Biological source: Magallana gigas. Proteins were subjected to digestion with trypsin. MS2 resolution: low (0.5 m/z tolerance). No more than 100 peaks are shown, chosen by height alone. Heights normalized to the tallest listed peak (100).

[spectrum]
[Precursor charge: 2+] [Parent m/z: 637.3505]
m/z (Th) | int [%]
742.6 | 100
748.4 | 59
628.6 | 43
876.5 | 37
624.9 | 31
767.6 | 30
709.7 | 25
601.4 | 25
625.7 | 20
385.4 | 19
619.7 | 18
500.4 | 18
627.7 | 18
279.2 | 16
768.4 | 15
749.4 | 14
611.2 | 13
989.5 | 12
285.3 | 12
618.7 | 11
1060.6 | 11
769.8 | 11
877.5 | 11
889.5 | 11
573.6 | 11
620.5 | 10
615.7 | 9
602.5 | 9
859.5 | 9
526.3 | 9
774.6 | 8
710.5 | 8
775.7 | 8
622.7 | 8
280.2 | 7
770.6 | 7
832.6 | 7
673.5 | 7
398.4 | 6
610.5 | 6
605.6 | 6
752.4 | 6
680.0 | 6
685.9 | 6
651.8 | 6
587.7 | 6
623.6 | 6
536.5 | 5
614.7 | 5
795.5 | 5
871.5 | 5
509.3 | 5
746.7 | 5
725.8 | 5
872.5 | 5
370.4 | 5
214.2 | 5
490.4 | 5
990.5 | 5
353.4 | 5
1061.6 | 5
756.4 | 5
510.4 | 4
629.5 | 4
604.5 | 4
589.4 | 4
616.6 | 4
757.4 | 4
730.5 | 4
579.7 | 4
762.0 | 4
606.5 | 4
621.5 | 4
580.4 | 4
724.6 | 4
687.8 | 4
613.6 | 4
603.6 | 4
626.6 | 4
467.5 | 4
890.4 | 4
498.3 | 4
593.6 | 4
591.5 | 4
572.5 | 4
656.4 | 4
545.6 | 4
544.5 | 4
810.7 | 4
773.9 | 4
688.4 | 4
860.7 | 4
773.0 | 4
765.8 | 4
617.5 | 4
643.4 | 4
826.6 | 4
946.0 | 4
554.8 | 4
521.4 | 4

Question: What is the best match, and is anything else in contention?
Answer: VNALQFTDPIR
Match confidence: confident

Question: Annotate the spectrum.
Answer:
  385.4 y3+ +PIR
  500.4 y4+ +D
  601.4 y5+ +T
  748.4 y6+ +F
  876.5 y7+ +Q
  989.5 y8+ +L
  1060.6 y9+ +A
  214.2 b2+ +VN
  285.3 b3+ +A
  398.4 b4+ +L
  526.3 b5+ +Q
  673.5 b6+ +F
  774.6 b7+ +T
  889.5 b8+ +D
  730.5 y6-H2O+
  859.5 y7-NH3+
  509.3 b5-NH3+
  656.4 b6-NH3+
  756.4 b7-H2O+
  871.5 b8-H2O+
  370.4 a4+
  628.6 parent-H2O++
  602.5 y5+ M+1
  749.4 y6+ M+1
  860.7 y7-NH3+ M+1
  877.5 y7+ M+1
  890.4 b8+ M+1
  990.5 y8+ M+1
  1061.6 y9+ M+1

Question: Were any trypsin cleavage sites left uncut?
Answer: None present.

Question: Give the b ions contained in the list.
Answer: b2, b3, b4, b5, b6, b7 and b8.

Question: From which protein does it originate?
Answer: Solute-binding protein family 3/N-terminal domain-containing protein (A0A8W8M596), residues 118 to 128 (other genes whose proteins hold it: 6).